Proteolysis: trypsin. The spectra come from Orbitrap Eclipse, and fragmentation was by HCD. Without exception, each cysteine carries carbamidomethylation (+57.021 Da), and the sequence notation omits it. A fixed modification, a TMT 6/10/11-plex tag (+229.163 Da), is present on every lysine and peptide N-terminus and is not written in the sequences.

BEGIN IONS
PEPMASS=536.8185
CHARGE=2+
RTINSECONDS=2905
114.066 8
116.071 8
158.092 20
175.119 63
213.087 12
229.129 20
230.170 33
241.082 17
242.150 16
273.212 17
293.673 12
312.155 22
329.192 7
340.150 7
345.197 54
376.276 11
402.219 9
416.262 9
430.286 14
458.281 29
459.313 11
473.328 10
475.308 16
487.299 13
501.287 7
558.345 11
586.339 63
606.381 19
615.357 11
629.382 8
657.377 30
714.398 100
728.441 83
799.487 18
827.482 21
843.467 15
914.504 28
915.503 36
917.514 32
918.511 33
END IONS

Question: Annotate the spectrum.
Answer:
mz,ion
175.119,y1
416.262,y4
487.299,y5
615.357,y6
728.441,y7
345.197,b1
458.281,b2
586.339,b3
657.377,b4
714.398,b5
827.482,b6
158.092,y1-NH3
229.129,y2-NH3
430.286,a2
558.345,a3
629.382,a4
799.487,a6
242.150,internal LQ
230.170,tag ion

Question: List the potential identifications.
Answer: {"DLQAGLAR": "99%"}

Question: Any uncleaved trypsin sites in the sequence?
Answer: Zero.